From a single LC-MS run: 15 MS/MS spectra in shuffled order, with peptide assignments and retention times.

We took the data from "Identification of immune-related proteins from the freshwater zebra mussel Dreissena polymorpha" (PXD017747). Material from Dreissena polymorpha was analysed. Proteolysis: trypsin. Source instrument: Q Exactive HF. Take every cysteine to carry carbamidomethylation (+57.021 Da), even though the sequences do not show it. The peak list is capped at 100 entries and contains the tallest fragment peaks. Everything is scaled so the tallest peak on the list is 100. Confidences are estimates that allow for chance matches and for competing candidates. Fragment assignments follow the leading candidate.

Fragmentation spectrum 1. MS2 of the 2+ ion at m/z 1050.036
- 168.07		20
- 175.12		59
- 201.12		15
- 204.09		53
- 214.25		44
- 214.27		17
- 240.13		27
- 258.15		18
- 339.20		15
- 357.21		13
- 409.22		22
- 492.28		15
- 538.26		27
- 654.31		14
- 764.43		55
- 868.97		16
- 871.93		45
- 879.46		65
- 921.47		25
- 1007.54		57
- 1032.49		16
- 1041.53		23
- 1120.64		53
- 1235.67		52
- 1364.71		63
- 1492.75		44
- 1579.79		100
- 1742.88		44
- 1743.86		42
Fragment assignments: 175.12 -> y1, 240.13 -> b2-H2O, 258.15 -> b2, 339.20 -> b3-H2O, 357.21 -> b3, 409.22 -> y3, 538.26 -> y4, 764.43 -> y6, 871.93 -> y14²⁺, 879.46 -> y7, 921.47 -> y15²⁺, 1007.54 -> y8, 1041.53 -> precursor-NH3²⁺, 1120.64 -> y9, 1235.67 -> y10, 1364.71 -> y11, 1492.75 -> y12, 1579.79 -> y13, 1742.88 -> y14
Candidate sequences:
- KEVYSQEDIKDLIEYAR (confidence 98%)
tR = 63.6 min

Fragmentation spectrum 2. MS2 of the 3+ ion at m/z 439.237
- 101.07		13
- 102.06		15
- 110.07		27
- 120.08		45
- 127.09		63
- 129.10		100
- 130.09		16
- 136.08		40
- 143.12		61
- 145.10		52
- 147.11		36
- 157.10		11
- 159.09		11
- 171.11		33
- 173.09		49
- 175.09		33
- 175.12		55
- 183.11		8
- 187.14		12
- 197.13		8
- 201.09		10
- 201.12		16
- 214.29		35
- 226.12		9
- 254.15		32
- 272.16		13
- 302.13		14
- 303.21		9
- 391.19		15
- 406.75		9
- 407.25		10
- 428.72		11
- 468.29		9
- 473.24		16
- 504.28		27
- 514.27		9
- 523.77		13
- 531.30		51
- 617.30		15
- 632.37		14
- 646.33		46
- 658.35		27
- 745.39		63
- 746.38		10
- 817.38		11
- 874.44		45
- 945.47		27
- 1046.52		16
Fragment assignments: 102.06 -> immonium E, 129.10 -> a2, 130.09 -> y1-NH3, 147.11 -> y1, 157.10 -> b2, 254.15 -> internal GLT-H2O, 272.16 -> internal GLT, 302.13 -> internal TAE, 303.21 -> y2, 428.72 -> y7-H2O²⁺, 473.24 -> y8²⁺, 514.27 -> y4-NH3, 523.77 -> y9²⁺, 531.30 -> y4, 646.33 -> y5, 658.35 -> precursor²⁺, 745.39 -> y6, 874.44 -> y7, 945.47 -> y8, 1046.52 -> y9
Candidate sequences:
- VGLTAEVDNNRK (confidence 99%)
tR = 26.2 min

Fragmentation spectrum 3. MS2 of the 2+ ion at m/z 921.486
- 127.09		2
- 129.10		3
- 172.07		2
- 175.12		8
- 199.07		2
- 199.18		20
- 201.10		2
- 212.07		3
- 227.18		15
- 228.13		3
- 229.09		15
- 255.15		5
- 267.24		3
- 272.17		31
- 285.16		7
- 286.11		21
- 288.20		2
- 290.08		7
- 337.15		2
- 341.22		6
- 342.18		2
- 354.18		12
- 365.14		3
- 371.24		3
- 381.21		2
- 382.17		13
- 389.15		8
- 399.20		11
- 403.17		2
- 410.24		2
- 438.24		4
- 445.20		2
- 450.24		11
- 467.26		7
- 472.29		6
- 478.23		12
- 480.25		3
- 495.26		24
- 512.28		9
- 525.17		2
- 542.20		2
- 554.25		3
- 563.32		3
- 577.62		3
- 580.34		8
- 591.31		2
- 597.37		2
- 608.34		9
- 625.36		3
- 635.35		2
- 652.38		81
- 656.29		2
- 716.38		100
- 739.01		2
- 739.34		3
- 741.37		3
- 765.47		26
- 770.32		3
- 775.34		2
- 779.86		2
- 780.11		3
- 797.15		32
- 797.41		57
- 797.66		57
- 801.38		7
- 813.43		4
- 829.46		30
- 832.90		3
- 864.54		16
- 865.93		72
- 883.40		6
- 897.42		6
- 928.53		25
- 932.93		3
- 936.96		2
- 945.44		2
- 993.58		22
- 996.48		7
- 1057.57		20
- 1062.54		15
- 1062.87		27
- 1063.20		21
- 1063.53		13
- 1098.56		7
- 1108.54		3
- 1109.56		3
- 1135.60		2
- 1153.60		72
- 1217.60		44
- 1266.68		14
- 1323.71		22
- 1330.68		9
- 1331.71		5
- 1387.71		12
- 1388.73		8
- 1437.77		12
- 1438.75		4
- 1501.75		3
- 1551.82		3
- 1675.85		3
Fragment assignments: 175.12 -> y1, 199.18 -> a2, 227.18 -> b2, 255.15 -> y2-NH3, 272.17 -> y2, 285.16 -> internal NGL, 286.11 -> internal NNG, 341.22 -> b3, 342.18 -> internal LNN, 371.24 -> y3, 389.15 -> internal CEV, 399.20 -> internal LNNG, 403.17 -> internal LCE, 438.24 -> b4-NH3, 472.29 -> y4, 495.26 -> b5-NH3, 512.28 -> b5, 597.37 -> a6, 608.34 -> b6-NH3, 625.36 -> b6, 652.38 -> y6-CH4SO, 716.38 -> y6, 765.47 -> y7-CH4SO, 829.46 -> y7, 864.54 -> y8-CH4SO, 897.42 -> b8-NH3, 928.53 -> y8, 996.48 -> b9-NH3, 1057.57 -> y9, 1109.56 -> b10-NH3, 1153.60 -> y10-CH4SO, 1217.60 -> y10, 1323.71 -> y12-CH4SO, 1330.68 -> y11, 1387.71 -> y12, 1501.75 -> y13
Candidate sequences:
- LLNNGLCEVIPM(ox)TVPR (confidence 99%)
tR = 70.7 min

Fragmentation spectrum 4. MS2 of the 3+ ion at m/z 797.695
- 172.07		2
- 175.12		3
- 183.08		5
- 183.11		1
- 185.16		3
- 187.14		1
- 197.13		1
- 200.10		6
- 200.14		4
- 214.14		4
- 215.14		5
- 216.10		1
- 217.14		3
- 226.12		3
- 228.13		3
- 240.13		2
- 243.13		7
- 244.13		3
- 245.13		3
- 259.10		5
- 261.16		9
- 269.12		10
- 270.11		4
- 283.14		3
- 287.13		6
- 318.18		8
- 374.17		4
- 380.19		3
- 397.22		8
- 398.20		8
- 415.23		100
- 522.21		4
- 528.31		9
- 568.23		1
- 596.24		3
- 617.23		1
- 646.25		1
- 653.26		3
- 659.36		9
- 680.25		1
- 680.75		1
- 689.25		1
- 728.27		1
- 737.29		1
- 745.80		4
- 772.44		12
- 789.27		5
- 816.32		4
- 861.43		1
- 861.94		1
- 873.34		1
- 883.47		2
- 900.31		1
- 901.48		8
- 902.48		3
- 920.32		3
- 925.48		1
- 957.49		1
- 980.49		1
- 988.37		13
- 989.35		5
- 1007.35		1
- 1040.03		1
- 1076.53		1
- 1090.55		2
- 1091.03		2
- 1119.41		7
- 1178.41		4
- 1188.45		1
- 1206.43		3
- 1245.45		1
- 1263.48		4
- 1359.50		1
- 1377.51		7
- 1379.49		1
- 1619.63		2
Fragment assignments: 172.07 -> internal GN, 183.08 -> b2-NH3, 200.10 -> b2, 200.14 -> internal NL-CO, 215.14 -> internal LE-CO, 217.14 -> internal IM-CO, 228.13 -> internal NL, 243.13 -> internal LE, 244.13 -> y2-NH3, 245.13 -> internal IM, 259.10 -> internal SGN, 261.16 -> y2, 269.12 -> internal PGN, 318.18 -> y3, 374.17 -> internal EIM, 397.22 -> y4-H2O, 398.20 -> y4-NH3, 415.23 -> y4, 528.31 -> y5, 596.24 -> b6, 653.26 -> b7, 659.36 -> y6, 680.25 -> b14-H2O²⁺, 680.75 -> b14-NH3²⁺, 689.25 -> b14²⁺, 737.29 -> b15-NH3²⁺, 745.80 -> b15²⁺, 772.44 -> y7, 816.32 -> b8, 873.34 -> b9, 883.47 -> y8-H2O, 901.48 -> y8, 988.37 -> b10, 1119.41 -> b11, 1188.45 -> b12-H2O, 1206.43 -> b12, 1245.45 -> b13-H2O, 1263.48 -> b13, 1359.50 -> b14-H2O, 1377.51 -> b14, 1619.63 -> b16
Candidate sequences:
- AQGSDHGYGDMSGNLEIMIPGNK (confidence 95%)
tR = 65.2 min

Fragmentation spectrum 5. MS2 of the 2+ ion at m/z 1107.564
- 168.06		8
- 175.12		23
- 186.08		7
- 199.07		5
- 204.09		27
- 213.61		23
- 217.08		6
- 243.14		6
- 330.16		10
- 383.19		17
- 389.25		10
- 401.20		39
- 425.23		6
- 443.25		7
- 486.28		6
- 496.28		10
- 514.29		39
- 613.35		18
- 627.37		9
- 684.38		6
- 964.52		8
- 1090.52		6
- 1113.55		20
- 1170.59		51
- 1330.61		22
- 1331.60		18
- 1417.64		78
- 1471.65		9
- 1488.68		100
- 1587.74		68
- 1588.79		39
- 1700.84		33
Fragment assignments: 175.12 -> y1, 199.07 -> internal SE-H2O, 217.08 -> internal SE, 330.16 -> internal SEI, 383.19 -> b4-H2O, 389.25 -> y3, 401.20 -> b4, 443.25 -> internal SEII, 496.28 -> b5-H2O, 514.29 -> b5, 627.37 -> b6, 1113.55 -> y9, 1170.59 -> y10, 1330.61 -> y11, 1417.64 -> y12, 1471.65 -> y13-NH3, 1488.68 -> y13, 1587.74 -> y14, 1700.84 -> y15
Candidate sequences:
- LASEIIVASCGPQQNQETLR (confidence 99%)
tR = 56.7 min

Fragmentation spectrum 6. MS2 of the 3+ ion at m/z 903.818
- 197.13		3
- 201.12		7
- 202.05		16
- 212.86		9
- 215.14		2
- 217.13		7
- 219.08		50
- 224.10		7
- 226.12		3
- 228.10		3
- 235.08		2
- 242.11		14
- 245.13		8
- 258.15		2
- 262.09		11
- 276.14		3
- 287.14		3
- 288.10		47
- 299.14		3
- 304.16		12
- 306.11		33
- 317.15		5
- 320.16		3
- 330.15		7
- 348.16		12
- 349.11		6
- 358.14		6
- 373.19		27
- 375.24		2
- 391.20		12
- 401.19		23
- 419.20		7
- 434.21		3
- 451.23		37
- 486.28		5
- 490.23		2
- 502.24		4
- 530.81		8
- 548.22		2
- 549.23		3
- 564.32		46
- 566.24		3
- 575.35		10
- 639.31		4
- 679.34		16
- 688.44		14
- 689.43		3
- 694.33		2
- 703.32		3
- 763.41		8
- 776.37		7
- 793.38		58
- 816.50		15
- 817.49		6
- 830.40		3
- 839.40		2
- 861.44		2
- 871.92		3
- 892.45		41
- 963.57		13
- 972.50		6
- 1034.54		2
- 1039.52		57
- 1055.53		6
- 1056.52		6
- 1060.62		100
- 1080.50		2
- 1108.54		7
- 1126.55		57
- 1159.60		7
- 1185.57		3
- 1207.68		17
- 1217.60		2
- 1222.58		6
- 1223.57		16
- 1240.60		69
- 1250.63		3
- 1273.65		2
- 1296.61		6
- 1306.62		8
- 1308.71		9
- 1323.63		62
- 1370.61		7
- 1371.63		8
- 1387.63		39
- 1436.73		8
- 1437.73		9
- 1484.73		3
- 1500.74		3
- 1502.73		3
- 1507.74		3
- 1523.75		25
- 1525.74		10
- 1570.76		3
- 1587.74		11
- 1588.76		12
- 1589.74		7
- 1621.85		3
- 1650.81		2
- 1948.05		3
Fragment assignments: 258.15 -> b3, 375.24 -> y3, 530.81 -> y9²⁺, 575.35 -> y5, 688.44 -> y6, 763.41 -> b8, 816.50 -> y7, 963.57 -> y8, 1060.62 -> y9, 1159.60 -> b12, 1207.68 -> y10, 1273.65 -> b13, 1308.71 -> y11, 1484.73 -> b15-H2O
Candidate sequences:
- IGSTAPVHPLADNQTFPFQLTVVTR (confidence 99%)
Probable co-eluting peptide: AM(ox)SIM(ox)NSFVNDIFER (2+, m/z 903.41): 219.08 -> b2, 304.16 -> y2, 306.11 -> b3, 419.20 -> b4, 451.23 -> y3, 564.32 -> y4, 566.24 -> b5, 679.34 -> y5, 793.38 -> y6, 892.45 -> y7, 1039.52 -> y8, 1126.55 -> y9, 1240.60 -> y10, 1387.63 -> y11, 1587.74 -> y13
tR = 76.1 min

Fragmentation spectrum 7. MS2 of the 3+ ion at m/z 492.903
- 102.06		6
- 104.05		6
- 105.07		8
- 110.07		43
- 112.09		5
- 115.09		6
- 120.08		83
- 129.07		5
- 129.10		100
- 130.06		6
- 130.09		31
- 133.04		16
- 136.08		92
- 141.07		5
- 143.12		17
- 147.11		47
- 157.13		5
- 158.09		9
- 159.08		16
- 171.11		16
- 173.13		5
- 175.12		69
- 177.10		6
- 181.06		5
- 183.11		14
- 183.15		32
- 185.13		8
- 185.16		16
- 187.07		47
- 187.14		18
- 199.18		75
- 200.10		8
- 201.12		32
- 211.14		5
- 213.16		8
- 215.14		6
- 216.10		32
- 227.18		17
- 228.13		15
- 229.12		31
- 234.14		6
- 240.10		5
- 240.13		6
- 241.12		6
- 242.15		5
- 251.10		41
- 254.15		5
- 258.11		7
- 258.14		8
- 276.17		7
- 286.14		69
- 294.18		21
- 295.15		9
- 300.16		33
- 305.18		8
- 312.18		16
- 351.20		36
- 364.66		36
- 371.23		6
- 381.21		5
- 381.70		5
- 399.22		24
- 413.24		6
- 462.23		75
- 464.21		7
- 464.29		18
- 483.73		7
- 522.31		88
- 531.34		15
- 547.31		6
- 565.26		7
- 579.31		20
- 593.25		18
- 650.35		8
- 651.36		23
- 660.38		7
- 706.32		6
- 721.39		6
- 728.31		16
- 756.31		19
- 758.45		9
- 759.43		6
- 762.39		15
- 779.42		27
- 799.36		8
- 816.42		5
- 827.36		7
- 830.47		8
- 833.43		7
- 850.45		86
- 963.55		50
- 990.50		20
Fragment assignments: 102.06 -> immonium E, 112.09 -> immonium R-NH3, 120.08 -> immonium F, 129.10 -> y1-H2O, 130.09 -> y1-NH3, 133.04 -> a1, 136.08 -> immonium Y, 147.11 -> y1, 258.11 -> internal AAD, 276.17 -> y2-H2O, 286.14 -> internal DIG, 294.18 -> y2, 300.16 -> internal ADI, 351.20 -> y3, 464.21 -> b3, 464.29 -> y4, 565.26 -> a4, 579.31 -> y5, 593.25 -> b4, 650.35 -> y6, 721.39 -> y7, 728.31 -> a5, 756.31 -> b5, 827.36 -> b6
Candidate sequences:
- CFREYAADIGFK (confidence 99%)
tR = 54.1 min

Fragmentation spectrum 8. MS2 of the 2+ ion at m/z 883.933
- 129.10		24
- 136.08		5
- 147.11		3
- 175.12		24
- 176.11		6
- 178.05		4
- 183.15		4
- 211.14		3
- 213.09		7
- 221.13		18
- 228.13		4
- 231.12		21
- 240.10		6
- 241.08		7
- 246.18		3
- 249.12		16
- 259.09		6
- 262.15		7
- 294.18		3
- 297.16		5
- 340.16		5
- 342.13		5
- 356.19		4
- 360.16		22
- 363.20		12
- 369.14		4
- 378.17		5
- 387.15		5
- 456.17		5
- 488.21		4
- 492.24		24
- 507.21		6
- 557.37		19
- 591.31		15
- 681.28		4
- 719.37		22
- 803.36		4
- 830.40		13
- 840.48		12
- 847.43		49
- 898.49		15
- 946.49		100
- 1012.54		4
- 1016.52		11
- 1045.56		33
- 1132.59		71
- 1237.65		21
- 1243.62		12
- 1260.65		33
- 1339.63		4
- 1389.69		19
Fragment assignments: 175.12 -> y1, 221.13 -> a2, 228.13 -> internal VQ, 231.12 -> b2-H2O, 241.08 -> internal EE-H2O, 249.12 -> b2, 259.09 -> internal EE, 262.15 -> y2, 356.19 -> internal VQQ, 360.16 -> b3-H2O, 363.20 -> y3, 369.14 -> internal EEQ-H2O, 378.17 -> b3, 387.15 -> internal EEQ, 492.24 -> y4, 507.21 -> b4, 591.31 -> y5, 719.37 -> y6, 803.36 -> b7-H2O, 830.40 -> y7-NH3, 847.43 -> y7, 946.49 -> y8, 1045.56 -> y9, 1132.59 -> y10, 1243.62 -> y11-NH3, 1260.65 -> y11, 1389.69 -> y12
Candidate sequences:
- FTEEQSVVQQVETSR (confidence 99%)
tR = 52.7 min

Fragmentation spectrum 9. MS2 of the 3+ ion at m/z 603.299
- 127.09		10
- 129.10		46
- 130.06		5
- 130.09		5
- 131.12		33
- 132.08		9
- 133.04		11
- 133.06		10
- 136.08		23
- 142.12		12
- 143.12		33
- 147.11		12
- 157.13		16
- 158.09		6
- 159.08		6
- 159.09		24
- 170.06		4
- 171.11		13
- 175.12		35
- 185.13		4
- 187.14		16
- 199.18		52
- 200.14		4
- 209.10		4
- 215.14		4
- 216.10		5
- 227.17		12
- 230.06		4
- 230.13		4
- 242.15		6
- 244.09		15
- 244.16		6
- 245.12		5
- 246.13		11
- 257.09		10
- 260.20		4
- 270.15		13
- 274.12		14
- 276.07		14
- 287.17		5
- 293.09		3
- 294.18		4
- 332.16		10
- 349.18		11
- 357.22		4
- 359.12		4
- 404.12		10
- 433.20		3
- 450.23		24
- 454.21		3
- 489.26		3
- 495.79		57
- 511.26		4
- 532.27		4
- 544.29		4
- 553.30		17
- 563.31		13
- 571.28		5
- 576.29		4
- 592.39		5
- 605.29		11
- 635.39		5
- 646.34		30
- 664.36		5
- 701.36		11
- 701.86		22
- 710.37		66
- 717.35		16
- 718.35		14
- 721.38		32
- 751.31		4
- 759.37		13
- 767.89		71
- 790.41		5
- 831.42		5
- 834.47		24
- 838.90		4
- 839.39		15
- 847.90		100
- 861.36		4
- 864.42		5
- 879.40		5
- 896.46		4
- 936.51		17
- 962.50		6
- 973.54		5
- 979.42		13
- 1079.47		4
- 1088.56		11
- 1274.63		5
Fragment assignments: 133.04 -> immonium C(cam), 143.12 -> internal LG-CO, 158.09 -> y1-NH3, 159.08 -> internal GT, 159.09 -> immonium W, 171.11 -> internal LG, 175.12 -> y1, 187.14 -> internal TL-CO, 215.14 -> internal TL, 216.10 -> internal DQ-CO, 244.09 -> internal DQ, 245.12 -> y2-NH3, 246.13 -> a2, 274.12 -> b2, 276.07 -> internal CD, 332.16 -> y3-NH3, 349.18 -> y3, 404.12 -> internal CDQ, 433.20 -> y4-NH3, 450.23 -> y4, 495.79 -> y9²⁺, 544.29 -> y10-H2O²⁺, 553.30 -> y10²⁺, 563.31 -> y5, 646.34 -> y11²⁺, 664.36 -> y6, 701.36 -> y12-H2O²⁺, 701.86 -> y12-NH3²⁺, 710.37 -> y12²⁺, 721.38 -> y7, 759.37 -> y13-NH3²⁺, 767.89 -> y13²⁺, 834.47 -> y8, 838.90 -> y14-H2O²⁺, 839.39 -> y14-NH3²⁺, 847.90 -> y14²⁺, 973.54 -> y9-NH3, 1088.56 -> y10-NH3
Candidate sequences:
- ICDQWDRLGTLTSSR (confidence 99%)
tR = 57.0 min

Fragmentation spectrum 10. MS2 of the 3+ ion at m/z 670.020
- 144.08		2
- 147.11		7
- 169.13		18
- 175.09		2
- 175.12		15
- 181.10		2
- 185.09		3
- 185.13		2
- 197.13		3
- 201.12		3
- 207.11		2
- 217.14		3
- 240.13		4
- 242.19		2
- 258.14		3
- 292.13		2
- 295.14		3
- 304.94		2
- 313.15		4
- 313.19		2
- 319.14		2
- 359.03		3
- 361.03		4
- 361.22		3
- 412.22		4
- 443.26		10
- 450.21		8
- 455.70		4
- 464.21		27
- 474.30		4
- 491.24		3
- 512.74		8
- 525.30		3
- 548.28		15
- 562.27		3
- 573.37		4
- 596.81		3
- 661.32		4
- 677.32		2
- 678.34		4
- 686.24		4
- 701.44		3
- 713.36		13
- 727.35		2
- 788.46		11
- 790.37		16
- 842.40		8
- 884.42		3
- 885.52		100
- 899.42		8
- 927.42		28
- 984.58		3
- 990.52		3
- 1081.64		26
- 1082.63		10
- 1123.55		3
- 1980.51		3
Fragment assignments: 169.13 -> internal PV-CO, 175.12 -> y1, 185.09 -> internal PS, 197.13 -> internal PV, 242.19 -> b2, 295.14 -> internal PSQ-H2O, 313.15 -> internal PSQ, 361.22 -> y3, 412.22 -> internal VPSQ, 443.26 -> y8²⁺, 455.70 -> b7-NH3²⁺, 464.21 -> b7²⁺, 474.30 -> y4, 512.74 -> b8²⁺, 525.30 -> internal PSQVI, 562.27 -> b9²⁺, 573.37 -> y5, 661.32 -> b5, 701.44 -> y6, 788.46 -> y7, 790.37 -> b6, 885.52 -> y8, 899.42 -> a7, 927.42 -> b7, 984.58 -> y9, 1081.64 -> y10, 1123.55 -> b9
Candidate sequences:
- KLCCVEHPVPSQVIVSR (confidence 99%)
tR = 38.4 min

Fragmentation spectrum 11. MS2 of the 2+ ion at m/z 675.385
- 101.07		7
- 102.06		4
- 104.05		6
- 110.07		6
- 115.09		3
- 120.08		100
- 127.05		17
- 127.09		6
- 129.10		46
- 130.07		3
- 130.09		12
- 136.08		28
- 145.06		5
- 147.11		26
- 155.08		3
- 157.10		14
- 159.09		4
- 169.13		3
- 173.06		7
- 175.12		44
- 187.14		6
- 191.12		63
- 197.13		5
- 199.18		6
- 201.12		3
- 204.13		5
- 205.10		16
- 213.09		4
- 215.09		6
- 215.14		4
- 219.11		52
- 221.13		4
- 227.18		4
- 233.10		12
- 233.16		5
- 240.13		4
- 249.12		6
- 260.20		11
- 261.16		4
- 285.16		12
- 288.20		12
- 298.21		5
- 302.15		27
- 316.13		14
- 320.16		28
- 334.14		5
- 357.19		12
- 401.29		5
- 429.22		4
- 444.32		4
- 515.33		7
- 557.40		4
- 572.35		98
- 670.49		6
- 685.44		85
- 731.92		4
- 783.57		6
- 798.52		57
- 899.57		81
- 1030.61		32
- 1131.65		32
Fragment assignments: 104.05 -> immonium M, 120.08 -> immonium F, 175.12 -> y1, 187.14 -> internal TL-CO, 191.12 -> a2, 197.13 -> internal TL-H2O, 199.18 -> internal LL-CO, 205.10 -> internal TM-CO, 215.09 -> internal TM-H2O, 215.14 -> internal TL, 219.11 -> b2, 221.13 -> internal FT-CO, 227.18 -> internal LL, 233.10 -> internal TM, 249.12 -> internal FT, 285.16 -> internal LGN, 288.20 -> y2, 302.15 -> b3-H2O, 316.13 -> internal TMT-H2O, 320.16 -> b3, 334.14 -> internal TMT, 401.29 -> y3, 515.33 -> y4, 572.35 -> y5, 685.44 -> y6, 798.52 -> y7, 899.57 -> y8, 1030.61 -> y9, 1131.65 -> y10
Candidate sequences:
- AFTMTLLGNLIR (confidence 99%)
tR = 83.3 min

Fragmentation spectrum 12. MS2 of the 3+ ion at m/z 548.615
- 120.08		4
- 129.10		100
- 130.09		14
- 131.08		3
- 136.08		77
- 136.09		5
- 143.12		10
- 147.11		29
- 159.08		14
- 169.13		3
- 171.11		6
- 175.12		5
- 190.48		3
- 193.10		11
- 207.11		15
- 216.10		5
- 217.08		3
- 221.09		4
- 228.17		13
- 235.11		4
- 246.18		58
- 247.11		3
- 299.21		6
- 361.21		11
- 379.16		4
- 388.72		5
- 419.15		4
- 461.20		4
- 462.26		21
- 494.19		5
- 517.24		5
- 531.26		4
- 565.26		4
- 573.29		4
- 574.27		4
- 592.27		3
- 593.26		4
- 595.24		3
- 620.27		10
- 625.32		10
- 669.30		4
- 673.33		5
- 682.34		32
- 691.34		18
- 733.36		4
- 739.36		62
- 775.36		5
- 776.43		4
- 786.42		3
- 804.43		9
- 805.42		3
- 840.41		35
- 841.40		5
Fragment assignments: 129.10 -> y1-H2O, 130.09 -> y1-NH3, 131.08 -> internal TG-CO, 136.08 -> immonium Y, 143.12 -> internal GL-CO, 147.11 -> y1, 159.08 -> internal TG, 171.11 -> internal GL, 193.10 -> internal YG-CO, 207.11 -> internal AY-CO, 216.10 -> internal TGG, 217.08 -> internal TD, 221.09 -> internal YG, 228.17 -> b2, 235.11 -> internal AY, 246.18 -> y2, 299.21 -> b3, 361.21 -> y3, 379.16 -> internal TGGY, 462.26 -> y4, 625.32 -> y5, 673.33 -> y13²⁺, 682.34 -> y6, 691.34 -> b7, 739.36 -> y7, 776.43 -> a8, 786.42 -> b8-H2O, 804.43 -> b8, 840.41 -> y8
Candidate sequences:
- VKAYGDGLTGGYTDVK (confidence 99%)
tR = 39.9 min

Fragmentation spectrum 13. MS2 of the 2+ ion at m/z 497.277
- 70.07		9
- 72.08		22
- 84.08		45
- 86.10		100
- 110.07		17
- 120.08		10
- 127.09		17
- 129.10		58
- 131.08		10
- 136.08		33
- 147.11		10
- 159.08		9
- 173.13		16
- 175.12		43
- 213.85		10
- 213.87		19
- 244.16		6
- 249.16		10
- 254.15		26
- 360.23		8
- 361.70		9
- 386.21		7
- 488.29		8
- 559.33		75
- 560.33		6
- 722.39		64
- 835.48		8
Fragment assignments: 84.08 -> immonium K-NH3, 86.10 -> immonium L/I, 131.08 -> a2, 136.08 -> immonium Y, 159.08 -> b2, 175.12 -> y1, 244.16 -> a3, 254.15 -> b3-H2O, 360.23 -> y3, 361.70 -> y6²⁺, 488.29 -> y4, 559.33 -> y5, 722.39 -> y6, 835.48 -> y7
Candidate sequences:
- ASLYAQGKR (confidence 99%)
tR = 14.5 min

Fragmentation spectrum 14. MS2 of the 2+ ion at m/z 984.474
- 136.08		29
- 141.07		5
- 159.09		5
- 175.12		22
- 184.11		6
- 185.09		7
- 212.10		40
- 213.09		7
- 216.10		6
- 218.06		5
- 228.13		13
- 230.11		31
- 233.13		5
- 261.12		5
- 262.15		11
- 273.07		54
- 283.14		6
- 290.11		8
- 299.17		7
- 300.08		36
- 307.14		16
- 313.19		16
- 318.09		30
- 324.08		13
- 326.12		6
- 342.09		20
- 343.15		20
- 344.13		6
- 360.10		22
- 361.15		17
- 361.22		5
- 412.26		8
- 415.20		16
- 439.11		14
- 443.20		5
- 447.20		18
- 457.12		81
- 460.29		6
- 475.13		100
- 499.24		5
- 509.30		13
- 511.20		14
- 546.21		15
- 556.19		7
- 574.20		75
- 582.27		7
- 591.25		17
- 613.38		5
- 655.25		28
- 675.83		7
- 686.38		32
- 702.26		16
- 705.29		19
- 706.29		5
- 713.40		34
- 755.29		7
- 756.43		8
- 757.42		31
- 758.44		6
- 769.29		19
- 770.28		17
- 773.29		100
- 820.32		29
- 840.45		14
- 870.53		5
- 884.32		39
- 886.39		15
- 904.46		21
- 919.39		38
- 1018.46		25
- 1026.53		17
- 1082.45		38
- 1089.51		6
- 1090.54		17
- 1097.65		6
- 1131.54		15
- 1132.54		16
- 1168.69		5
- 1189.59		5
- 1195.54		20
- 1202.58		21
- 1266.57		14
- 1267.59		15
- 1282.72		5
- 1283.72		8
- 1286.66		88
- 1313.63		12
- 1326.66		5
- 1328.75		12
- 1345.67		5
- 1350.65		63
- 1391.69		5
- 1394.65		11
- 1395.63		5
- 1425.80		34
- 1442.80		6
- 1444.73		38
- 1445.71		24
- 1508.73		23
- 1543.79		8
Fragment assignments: 136.08 -> immonium Y, 159.09 -> immonium W, 175.12 -> y1, 212.10 -> b2-H2O, 213.09 -> b2-NH3, 230.11 -> b2, 262.15 -> y2, 343.15 -> b3-H2O, 344.13 -> b3-NH3, 361.15 -> b3, 361.22 -> y3, 443.20 -> b4-NH3, 460.29 -> y4, 499.24 -> b5-H2O, 675.83 -> y11²⁺, 686.38 -> y6, 757.42 -> y7, 904.46 -> y8, 1090.54 -> y9, 1286.66 -> y11-CH4SO, 1350.65 -> y11, 1444.73 -> y13-CH4SO, 1508.73 -> y13, 1543.79 -> y14-CH4SO
Candidate sequences:
- QTMVGTPYWM(ox)APEVVSR (confidence 99%)
tR = 69.0 min

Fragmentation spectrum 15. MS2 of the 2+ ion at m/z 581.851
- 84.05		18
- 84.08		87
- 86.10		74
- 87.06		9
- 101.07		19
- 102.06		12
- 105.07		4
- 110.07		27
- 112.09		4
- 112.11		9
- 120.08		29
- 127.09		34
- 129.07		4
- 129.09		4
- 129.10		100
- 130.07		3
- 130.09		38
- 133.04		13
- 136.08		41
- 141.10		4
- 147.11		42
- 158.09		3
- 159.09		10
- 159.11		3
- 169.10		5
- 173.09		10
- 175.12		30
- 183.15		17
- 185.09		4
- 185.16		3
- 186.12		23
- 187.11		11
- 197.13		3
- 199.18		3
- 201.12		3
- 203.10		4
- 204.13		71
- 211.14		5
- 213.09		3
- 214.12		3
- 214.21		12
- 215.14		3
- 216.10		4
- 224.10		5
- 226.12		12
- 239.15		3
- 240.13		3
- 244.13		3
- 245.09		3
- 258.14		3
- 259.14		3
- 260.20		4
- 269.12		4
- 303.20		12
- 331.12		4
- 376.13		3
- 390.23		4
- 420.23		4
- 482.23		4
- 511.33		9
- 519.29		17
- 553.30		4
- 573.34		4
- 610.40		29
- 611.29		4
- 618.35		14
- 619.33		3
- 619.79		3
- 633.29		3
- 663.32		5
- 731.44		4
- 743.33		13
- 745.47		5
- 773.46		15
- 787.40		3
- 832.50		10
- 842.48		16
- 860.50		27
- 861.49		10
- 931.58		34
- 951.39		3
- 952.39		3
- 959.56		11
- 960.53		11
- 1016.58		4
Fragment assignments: 84.05 -> immonium Q-NH3, 84.08 -> immonium K-NH3, 86.10 -> immonium L/I, 101.07 -> immonium Q, 112.09 -> immonium R-NH3, 129.10 -> y1-H2O, 130.09 -> y1-NH3, 136.08 -> immonium Y, 147.11 -> y1, 186.12 -> y2-H2O, 187.11 -> y2-NH3, 204.13 -> y2, 303.20 -> y3, 390.23 -> y4, 511.33 -> b4, 553.30 -> y5, 573.34 -> precursor-NH3²⁺, 610.40 -> b5, 745.47 -> a6, 773.46 -> b6, 842.48 -> b7-H2O, 860.50 -> b7, 959.56 -> b8, 1016.58 -> b9
Candidate sequences:
- RQLLVYSVGK (confidence 99%)
tR = 40.1 min